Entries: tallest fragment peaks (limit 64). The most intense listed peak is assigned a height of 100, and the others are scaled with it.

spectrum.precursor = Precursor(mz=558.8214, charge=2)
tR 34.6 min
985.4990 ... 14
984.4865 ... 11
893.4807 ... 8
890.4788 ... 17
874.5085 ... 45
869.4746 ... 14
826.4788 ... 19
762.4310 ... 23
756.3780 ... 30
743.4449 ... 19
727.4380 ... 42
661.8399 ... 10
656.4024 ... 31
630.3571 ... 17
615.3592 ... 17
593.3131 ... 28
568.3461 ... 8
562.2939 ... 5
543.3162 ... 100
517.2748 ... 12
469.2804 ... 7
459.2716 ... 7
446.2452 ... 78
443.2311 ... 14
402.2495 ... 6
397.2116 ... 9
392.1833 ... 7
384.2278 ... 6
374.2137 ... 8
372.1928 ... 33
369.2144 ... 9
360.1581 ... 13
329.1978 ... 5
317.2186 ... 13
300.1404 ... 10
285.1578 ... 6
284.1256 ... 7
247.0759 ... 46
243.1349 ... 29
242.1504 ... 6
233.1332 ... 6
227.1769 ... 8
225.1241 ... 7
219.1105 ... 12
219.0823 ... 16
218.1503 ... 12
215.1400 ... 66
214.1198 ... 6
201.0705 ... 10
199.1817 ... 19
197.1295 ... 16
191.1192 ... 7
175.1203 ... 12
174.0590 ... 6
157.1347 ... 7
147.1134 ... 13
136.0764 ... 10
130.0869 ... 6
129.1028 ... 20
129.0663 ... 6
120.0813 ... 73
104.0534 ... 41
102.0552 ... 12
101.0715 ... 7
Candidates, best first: {"ELFALPEGIK": "99%"}
Modifications: none | Formula: C53H85N11O15 | Theoretical neutral mass: 1115.6227 Da | Precursor mass error: +5.0 ppm | Intensity explained: 44% | Bond coverage: 6 of 9 | Neutral mass: 1115.628 Da | Order taken from the database: E1-L2, P6-E7, G8-I9
Peak assignments:
985.4990 ... 14 <unassigned>
984.4865 ... 11 <unassigned>
893.4807 ... 8 <unassigned>
890.4788 ... 17 <unassigned>
874.5085 ... 45 <y8>
869.4746 ... 14 <unassigned>
826.4788 ... 19 <unassigned>
762.4310 ... 23 <unassigned>
756.3780 ... 30 <unassigned>
743.4449 ... 19 <unassigned>
727.4380 ... 42 <y7>
661.8399 ... 10 <unassigned>
656.4024 ... 31 <y6>
630.3571 ... 17 <unassigned>
615.3592 ... 17 <unassigned>
593.3131 ... 28 <unassigned>
568.3461 ... 8 <unassigned>
562.2939 ... 5 <unassigned>
543.3162 ... 100 <y5>
517.2748 ... 12 <unassigned>
469.2804 ... 7 <unassigned>
459.2716 ... 7 <unassigned>
446.2452 ... 78 <unassigned>
443.2311 ... 14 <b4-H2O>
402.2495 ... 6 <unassigned>
397.2116 ... 9 <int LPEG>
392.1833 ... 7 <unassigned>
384.2278 ... 6 <unassigned>
374.2137 ... 8 <unassigned>
372.1928 ... 33 <b3-H2O>
369.2144 ... 9 <unassigned>
360.1581 ... 13 <unassigned>
329.1978 ... 5 <unassigned>
317.2186 ... 13 <y3>
300.1404 ... 10 <unassigned>
285.1578 ... 6 <unassigned>
284.1256 ... 7 <int PEG>
247.0759 ... 46 <unassigned>
243.1349 ... 29 <b2>
242.1504 ... 6 <unassigned>
233.1332 ... 6 <unassigned>
227.1769 ... 8 <unassigned>
225.1241 ... 7 <b2-H2O>
219.1105 ... 12 <unassigned>
219.0823 ... 16 <unassigned>
218.1503 ... 12 <unassigned>
215.1400 ... 66 <a2>
214.1198 ... 6 <unassigned>
201.0705 ... 10 <unassigned>
199.1817 ... 19 <unassigned>
197.1295 ... 16 <unassigned>
191.1192 ... 7 <unassigned>
175.1203 ... 12 <unassigned>
174.0590 ... 6 <unassigned>
157.1347 ... 7 <unassigned>
147.1134 ... 13 <y1>
136.0764 ... 10 <unassigned>
130.0869 ... 6 <y1-NH3>
129.1028 ... 20 <y1-H2O>
129.0663 ... 6 <unassigned>
120.0813 ... 73 <immonium F>
104.0534 ... 41 <unassigned>
102.0552 ... 12 <a1>
101.0715 ... 7 <unassigned>
Another precursor seems to contribute: MDIYFPMAK, charge 2, m/z 558.27; its peaks: y2 218.15, b2 247.08, b3 360.16, y4 446.25, y5 593.31, y6 756.38, y8 984.49

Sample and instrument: Organism: Desulfofundulus sp. TPOSR. Sample details: strain: TPOSR (DSM 110707); genome: GCF_011393055.1; material: cells; treatment: lactate (20 mM) as electron donor; time: mid-exponential phase. Protein digestion was performed with trypsin. Spectra were acquired by HCD fragmentation; the instrument was Orbitrap Exploris 480.